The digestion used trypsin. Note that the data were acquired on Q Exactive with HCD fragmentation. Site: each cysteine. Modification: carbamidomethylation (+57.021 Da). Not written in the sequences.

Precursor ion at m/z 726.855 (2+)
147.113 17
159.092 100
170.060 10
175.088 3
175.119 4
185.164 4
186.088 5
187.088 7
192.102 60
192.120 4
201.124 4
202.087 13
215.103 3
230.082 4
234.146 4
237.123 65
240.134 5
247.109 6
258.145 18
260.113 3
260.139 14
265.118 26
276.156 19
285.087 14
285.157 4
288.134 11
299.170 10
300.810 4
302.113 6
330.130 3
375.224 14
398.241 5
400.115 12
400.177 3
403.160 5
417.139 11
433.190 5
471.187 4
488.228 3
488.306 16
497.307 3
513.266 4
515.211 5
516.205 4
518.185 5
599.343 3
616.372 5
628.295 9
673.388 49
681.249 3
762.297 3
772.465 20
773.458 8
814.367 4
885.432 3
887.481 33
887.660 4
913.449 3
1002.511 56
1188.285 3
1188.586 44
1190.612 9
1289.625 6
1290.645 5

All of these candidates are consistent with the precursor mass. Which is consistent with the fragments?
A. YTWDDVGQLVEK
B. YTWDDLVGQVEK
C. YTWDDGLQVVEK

YTWDDVGQLVEK, choice A. Count the b and y ions that match: 13 for A, 10 for B and 10 for C.

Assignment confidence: firm
Peak labels: 147.113 -> y1; 276.156 -> y2; 375.224 -> y3; 488.306 -> y4; 616.372 -> y5; 673.388 -> y6; 772.465 -> y7; 887.481 -> y8; 1002.511 -> y9; 1188.586 -> y10; 1289.625 -> y11; 265.118 -> b2; 681.249 -> b5; 258.145 -> y2-18; 599.343 -> y5-17; 247.109 -> b2-18; 433.190 -> b3-18; 237.123 -> a2; 186.088 -> int. GQ; 215.103 -> int. DV; 260.139 -> int. TW-28; 285.157 -> int. VGQ; 288.134 -> int. TW; 299.170 -> int. GQL; 302.113 -> int. WD; 330.130 -> int. DDV; 398.241 -> int. VGQL; 403.160 -> int. TWD; 417.139 -> int. WDD; 516.205 -> int. WDDV; 518.185 -> int. TWDD; 159.092 -> imm. W